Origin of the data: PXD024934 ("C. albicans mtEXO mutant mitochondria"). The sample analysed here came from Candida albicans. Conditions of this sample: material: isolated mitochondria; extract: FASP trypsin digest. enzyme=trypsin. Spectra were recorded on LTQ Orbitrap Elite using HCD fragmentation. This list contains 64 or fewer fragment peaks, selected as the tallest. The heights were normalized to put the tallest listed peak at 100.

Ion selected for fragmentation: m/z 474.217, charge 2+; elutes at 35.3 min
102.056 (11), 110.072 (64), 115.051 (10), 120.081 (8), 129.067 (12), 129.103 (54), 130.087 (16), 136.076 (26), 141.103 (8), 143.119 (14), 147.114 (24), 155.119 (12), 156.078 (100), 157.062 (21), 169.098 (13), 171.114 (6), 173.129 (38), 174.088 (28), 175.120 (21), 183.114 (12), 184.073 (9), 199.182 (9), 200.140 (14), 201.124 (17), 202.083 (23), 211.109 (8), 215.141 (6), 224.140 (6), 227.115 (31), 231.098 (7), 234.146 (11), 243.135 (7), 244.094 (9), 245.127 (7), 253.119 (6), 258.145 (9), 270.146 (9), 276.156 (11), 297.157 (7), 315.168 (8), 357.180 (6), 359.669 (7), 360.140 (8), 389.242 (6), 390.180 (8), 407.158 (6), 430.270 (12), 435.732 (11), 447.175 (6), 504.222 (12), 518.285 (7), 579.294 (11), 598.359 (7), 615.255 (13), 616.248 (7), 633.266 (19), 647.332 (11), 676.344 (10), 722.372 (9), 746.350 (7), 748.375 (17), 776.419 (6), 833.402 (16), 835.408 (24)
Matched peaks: 156.08 [y1 +H], 227.12 [y2 +A], 390.18 [y3 +Y], 504.22 [y4 +N], 633.27 [y5 +E], 746.35 [y6 +L], 202.08 [b2 +NS], 315.17 [b3 +L], 615.26 [y5-H2O], 184.07 [b2-H2O], 297.16 [b3-H2O], 174.09 [a2], 357.18 [LEN internal], 407.16 [ENY internal], 102.06 [imm E], 110.07 [imm H], 136.08 [imm Y]
Sequences that fit:
1) NSLENYAH - almost certain
Molecular formula: C40H58N12O15
Calculated mass: 946.4145 Da
Share of listed intensity explained: 39%
Backbone bonds with an ion: 6 of 7
Organism: Candida albicans
Peptide ends: one end was not made by the enzyme
Residues whose order the peaks leave open: N1-S2